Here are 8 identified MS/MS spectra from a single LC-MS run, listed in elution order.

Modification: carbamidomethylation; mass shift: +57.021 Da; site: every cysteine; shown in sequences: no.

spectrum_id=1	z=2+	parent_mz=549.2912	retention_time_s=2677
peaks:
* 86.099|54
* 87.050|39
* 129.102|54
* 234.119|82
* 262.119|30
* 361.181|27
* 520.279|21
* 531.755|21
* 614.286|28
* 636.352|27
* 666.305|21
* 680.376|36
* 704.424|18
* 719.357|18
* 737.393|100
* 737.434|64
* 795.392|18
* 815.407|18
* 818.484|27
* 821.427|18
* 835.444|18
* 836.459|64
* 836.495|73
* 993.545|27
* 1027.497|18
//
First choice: NFVGTFSVAR 90%
Calculated mass: 1096.5665 Da
Matched peaks: y(7) at 737.393; a(2) at 234.119; y(8) at 836.459; y(6) at 680.376; b(2) at 262.119; b(3) at 361.181; b(6) at 666.305; y(7)-H2O at 719.357

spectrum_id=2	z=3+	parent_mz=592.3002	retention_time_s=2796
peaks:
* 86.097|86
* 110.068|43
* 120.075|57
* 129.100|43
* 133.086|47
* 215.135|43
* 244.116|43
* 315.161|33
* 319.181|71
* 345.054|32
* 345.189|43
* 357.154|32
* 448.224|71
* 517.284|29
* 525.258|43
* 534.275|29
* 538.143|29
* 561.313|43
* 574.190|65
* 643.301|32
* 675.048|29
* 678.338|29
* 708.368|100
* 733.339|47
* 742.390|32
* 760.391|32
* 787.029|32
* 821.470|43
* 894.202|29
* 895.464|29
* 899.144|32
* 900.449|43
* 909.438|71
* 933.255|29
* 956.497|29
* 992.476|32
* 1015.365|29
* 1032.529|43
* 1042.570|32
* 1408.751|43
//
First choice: NKQEIEPDIFIESGR 90%
Calculated mass: 1773.8897 Da
Matched peaks: L/I immonium at 86.097; y(3) at 319.181; y(4) at 448.224; y(7) at 821.470; y(5) at 561.313; b(6) at 742.390; y(9)^2+ at 517.284; b(9)^2+ at 534.275

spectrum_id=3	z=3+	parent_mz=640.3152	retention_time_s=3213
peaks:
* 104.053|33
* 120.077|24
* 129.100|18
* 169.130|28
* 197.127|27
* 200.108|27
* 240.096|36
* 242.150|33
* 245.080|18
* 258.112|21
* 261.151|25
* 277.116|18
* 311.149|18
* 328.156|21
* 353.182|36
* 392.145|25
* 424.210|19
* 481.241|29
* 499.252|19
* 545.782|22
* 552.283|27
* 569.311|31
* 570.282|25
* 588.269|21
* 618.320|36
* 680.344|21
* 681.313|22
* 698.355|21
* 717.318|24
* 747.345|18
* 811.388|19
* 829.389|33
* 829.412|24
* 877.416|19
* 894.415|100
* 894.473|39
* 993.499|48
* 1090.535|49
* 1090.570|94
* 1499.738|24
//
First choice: EQLQAQMPVFEDELNK 99%
Calculated mass: 1917.9142 Da
Matched peaks: y(7) at 894.415; y(9) at 1090.535; y(8) at 993.499; y(5) at 618.320; b(2)-H2O at 240.096; b(3)-H2O at 353.182; int(QL) at 242.150; M immonium at 104.053; b(7) at 829.389; b(4)-H2O at 481.241; int(PV-CO) at 169.130; int(PV) at 197.127; int(QA) at 200.108; b(5)-H2O at 552.283; y(2) at 261.151; int(FED) at 392.145; b(5) at 570.282; int(PVFEDE) at 717.318; y(9)^2+ at 545.782; b(6)-NH3 at 681.313; b(6)-H2O at 680.344; b(2) at 258.112; int(PVFED) at 588.269; b(6) at 698.355; b(7)-H2O at 811.388; b(4) at 499.252; y(7)-NH3 at 877.416; y(1)-H2O at 129.100; int(ED) at 245.080; int(FE) at 277.116; y(6) at 747.345

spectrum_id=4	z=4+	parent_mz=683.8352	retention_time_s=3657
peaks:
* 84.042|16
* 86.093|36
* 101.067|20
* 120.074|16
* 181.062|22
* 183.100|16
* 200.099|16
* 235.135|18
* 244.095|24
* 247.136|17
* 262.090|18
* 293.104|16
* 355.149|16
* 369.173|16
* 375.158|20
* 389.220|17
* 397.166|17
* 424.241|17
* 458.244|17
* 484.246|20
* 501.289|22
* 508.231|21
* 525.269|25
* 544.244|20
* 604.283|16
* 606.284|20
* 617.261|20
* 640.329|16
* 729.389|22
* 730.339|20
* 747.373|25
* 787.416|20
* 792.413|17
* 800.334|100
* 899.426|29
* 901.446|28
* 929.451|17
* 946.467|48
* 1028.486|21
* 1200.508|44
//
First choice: VYANEGIAQVVFLQGDEVCDQSYK 90%
Calculated mass: 2731.2799 Da; Protein match: dCTP deaminase (dcd, A0A496JL16); Organism: Helicobacter pylori
Matched peaks: y(6) at 800.334; b(9) at 946.467; y(10) at 1200.508; y(7) at 899.426; y(4) at 525.269; b(7) at 747.373; int(NE) at 244.095; y(4)-NH3 at 508.231; b(10)-NH3 at 1028.486; b(6)-NH3 at 617.261; b(7)-NH3 at 730.339; int(FLQ) at 389.220; b(9)-NH3 at 929.451

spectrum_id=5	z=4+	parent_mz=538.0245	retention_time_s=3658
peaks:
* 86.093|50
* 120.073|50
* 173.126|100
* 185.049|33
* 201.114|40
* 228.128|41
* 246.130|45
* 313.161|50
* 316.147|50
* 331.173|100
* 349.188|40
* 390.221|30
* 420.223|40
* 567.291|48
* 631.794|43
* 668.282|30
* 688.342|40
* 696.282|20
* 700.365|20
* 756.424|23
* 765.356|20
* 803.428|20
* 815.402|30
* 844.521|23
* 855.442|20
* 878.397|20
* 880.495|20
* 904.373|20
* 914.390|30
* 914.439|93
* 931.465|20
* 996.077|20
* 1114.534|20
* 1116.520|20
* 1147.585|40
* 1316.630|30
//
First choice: GFNVIGVSIDSEQVHYAWK 90%
Calculated mass: 2148.0640 Da; Protein match: 26 kDa antigen (AA973_06425, A0A1A9HAC5); Organism: Helicobacter pylori
Matched peaks: y(7)-NH3 at 914.439; int(SID) at 316.147; y(4) at 567.291; y(10)^2+ at 631.794; y(9) at 1147.585; y(11)^2+ at 688.342; b(8)-H2O at 756.424; y(6) at 803.428; y(7) at 931.465

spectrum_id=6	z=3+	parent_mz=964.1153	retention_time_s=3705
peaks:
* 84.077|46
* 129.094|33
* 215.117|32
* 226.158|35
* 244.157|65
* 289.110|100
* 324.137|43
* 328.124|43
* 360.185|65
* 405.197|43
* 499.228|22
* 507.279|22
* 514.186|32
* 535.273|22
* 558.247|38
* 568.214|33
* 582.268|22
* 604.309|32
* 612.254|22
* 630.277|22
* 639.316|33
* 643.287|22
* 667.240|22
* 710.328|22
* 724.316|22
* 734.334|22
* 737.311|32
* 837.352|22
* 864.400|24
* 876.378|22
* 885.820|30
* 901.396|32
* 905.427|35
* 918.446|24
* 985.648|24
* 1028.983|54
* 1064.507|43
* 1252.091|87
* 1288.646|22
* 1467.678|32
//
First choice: SSGGVFNNAAQIYNHDFYWDCLSPK 90%
Calculated mass: 2889.2817 Da; Protein match: Superoxide dismutase [Fe] (sodB, P43312); Organism: Helicobacter pylori
Matched peaks: b(4) at 289.110; y(20)^2+ at 1252.091; y(2) at 244.157; y(6)^2+ at 360.185; y(16)^2+ at 1028.983; y(17)^2+ at 1064.507; y(2)-H2O at 226.158; b(10) at 905.427; y(5) at 604.309; y(11) at 1467.678; y(13)-NH3^2+ at 864.400; b(6) at 535.273; int(DFYW) at 612.254; y(11)^2+ at 734.334

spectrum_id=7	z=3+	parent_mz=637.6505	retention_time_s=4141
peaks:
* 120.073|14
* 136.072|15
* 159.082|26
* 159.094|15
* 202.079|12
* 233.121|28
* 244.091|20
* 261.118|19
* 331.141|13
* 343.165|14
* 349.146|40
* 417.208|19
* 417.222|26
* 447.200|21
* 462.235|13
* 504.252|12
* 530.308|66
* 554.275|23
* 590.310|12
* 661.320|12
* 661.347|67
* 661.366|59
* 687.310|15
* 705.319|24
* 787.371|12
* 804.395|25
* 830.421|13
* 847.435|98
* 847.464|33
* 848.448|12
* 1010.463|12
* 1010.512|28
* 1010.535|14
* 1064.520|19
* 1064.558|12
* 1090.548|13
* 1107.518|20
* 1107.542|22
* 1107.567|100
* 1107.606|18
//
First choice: NSFLQDVPYWMLQNR 99%
Calculated mass: 1909.9145 Da
Matched peaks: y(6) at 847.435; y(5) at 661.347; y(4) at 530.308; b(3) at 349.146; y(7) at 1010.512; y(3) at 417.222; b(7) at 804.395; b(6) at 705.319; y(8)^2+ at 554.275; y(8) at 1107.542; int(PYW) at 447.200; int(QD) at 244.091; b(9) at 1064.520; b(6)-H2O at 687.310; W immonium at 159.094; int(QDV) at 343.165; y(8)-NH3 at 1090.548; b(4) at 462.235; y(6)-NH3 at 830.421; b(3)-H2O at 331.141; y(10)^2+ at 661.320; int(FLQD) at 504.252; b(2) at 202.079; b(5) at 590.310; b(7)-NH3 at 787.371; y(6) M+1 at 848.448

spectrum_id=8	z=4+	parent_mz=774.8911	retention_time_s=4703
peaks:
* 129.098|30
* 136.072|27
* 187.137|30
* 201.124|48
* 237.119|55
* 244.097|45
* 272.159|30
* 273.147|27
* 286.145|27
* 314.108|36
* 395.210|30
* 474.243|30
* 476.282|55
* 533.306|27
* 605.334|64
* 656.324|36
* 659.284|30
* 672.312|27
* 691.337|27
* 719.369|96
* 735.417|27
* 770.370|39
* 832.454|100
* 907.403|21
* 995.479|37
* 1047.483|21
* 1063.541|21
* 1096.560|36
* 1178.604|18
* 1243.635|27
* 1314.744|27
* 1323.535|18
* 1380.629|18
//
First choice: SIAYGIAQSCFNQGATLAFTYLNESLEK 90%
Calculated mass: 3095.4910 Da; Protein match: Enoyl-[acyl-carrier-protein] reductase [NADH] FabI (fabI, O24990); Organism: Helicobacter pylori
Matched peaks: y(7) at 832.454; y(6) at 719.369; b(6) at 605.334; y(4) at 476.282; b(2) at 201.124; int(NE) at 244.097; precursor-H2O^4+ at 770.370; y(8) at 995.479; y(9) at 1096.560; b(3) at 272.159; b(5)-H2O at 474.243; y(10) at 1243.635

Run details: Recorded for this sample: organism: Helicobacter pylori. Enzyme used for proteolysis: trypsin.